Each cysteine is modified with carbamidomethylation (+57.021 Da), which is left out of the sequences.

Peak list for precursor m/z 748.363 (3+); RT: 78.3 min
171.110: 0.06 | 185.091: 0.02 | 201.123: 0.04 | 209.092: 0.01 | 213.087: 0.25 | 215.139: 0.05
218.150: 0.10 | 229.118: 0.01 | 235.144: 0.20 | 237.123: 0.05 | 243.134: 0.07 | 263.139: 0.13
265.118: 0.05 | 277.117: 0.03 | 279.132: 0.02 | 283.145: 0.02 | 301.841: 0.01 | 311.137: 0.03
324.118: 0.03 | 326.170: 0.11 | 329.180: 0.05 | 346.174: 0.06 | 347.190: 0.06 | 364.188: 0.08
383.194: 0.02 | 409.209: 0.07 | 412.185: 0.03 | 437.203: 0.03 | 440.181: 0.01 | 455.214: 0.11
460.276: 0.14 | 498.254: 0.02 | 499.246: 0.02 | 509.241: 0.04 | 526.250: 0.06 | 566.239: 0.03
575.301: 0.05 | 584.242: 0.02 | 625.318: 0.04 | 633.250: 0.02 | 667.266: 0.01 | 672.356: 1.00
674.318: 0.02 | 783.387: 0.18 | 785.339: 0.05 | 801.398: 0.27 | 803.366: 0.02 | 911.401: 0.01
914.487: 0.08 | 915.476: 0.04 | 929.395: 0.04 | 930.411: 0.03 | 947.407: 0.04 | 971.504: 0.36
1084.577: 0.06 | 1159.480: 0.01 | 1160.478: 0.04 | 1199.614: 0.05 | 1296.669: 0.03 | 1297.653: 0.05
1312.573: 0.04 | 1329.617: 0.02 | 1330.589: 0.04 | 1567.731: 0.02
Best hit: YVTYFEGSPDLGLEPDLEAK [0.99]
Mods: none
Formula: C103H151N21O35
Theoretical neutral mass: 2242.0681 Da
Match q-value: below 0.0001
Species: Sordaria macrospora
Observed mass: 2242.067 Da
Peptide ends: one end was not made by the enzyme
Order taken from the database: Y1-V2, Y4-F5, G7-S8, A19-K20
Peak assignments:
185.09: internal SP
201.12: y2-NH3
213.09: internal PD
215.14: internal LE-CO
218.15: y2
229.12: internal DL
235.14: a2
237.12: internal TY-CO
243.13: internal LE
263.14: b2
265.12: internal TY
277.12: internal FE
283.15: internal YF-CO
311.14: internal YF
326.17: internal PDL
329.18: y3-H2O
346.17: b3-H2O
347.19: y3
364.19: b3
383.19: internal PDLG
412.19: internal TYF
440.18: internal YFE
455.21: internal LEPD
460.28: y4
509.24: b4-H2O
526.25: internal PDLEA
575.30: y5
625.32: internal PDLGLE
672.36: y6
674.32: b5
783.39: y7-H2O
785.34: b6-H2O
801.40: y7
803.37: b6
914.49: y8
929.40: b8-H2O
947.41: b8
971.50: y9
1084.58: y10
1159.48: b10
1199.61: y11
1296.67: y12
1329.62: b12

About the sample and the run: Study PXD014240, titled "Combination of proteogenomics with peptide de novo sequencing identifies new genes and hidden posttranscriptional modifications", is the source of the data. Taxon: Sordaria macrospora. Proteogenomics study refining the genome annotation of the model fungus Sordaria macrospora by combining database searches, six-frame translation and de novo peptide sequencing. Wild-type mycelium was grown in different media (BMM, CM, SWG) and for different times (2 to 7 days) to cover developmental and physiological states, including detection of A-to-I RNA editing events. Recorded for this sample: strain: R19027 (wild type); genotype: wild type; genome: PRJNA391581; material: mycelium; time: 7 days; medium: BMM liquid medium; method: trypsin digestion, pH 8. enzyme=trypsin.